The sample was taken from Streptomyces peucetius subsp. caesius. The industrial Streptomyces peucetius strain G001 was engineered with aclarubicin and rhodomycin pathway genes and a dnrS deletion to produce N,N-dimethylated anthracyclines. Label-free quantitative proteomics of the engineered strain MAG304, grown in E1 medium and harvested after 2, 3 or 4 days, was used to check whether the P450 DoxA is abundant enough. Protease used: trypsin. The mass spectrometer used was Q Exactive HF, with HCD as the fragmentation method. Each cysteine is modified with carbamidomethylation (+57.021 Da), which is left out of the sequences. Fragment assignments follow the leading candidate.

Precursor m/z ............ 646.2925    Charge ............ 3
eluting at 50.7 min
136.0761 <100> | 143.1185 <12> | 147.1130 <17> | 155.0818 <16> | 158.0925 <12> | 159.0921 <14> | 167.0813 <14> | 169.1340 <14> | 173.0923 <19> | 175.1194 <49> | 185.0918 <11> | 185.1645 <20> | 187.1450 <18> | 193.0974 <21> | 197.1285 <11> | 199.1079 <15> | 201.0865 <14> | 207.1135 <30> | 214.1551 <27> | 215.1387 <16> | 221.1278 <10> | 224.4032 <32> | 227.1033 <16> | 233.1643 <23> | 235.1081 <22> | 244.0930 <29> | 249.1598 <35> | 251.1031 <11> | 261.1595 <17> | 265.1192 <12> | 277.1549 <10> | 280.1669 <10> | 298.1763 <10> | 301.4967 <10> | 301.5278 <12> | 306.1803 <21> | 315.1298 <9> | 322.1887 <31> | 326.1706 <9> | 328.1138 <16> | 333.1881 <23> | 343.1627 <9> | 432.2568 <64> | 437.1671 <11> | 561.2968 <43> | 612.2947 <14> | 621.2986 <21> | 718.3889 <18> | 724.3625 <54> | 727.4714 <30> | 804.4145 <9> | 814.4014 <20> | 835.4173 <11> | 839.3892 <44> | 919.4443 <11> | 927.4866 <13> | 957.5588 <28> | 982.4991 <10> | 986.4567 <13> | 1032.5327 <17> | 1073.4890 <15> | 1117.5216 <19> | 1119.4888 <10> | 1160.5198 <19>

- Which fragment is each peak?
  136.0761 Y immonium, 432.2568 y4, 724.3625 y6, 175.1194 y1, 839.3892 y7, 561.2968 y5, 244.0930 DGA internal, 333.1881 y3, 1160.5198 y10, 173.0923 a2, 1073.4890 y9, 201.0865 b2, 986.4567 y8, 158.0925 y1-NH3, 437.1671 SSFD internal, 343.1627 DGAV internal

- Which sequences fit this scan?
    AEDGAVSFSSFDYEVSAR (confident)

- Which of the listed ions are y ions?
  y1, y3, y4, y5, y6, y7, y8, y9 and y10.

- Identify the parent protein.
  Beta sliding clamp (dnaN, A0ABY6IBE1), residues 37 to 54.

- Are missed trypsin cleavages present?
  No missed cleavages.

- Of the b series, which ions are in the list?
  b2.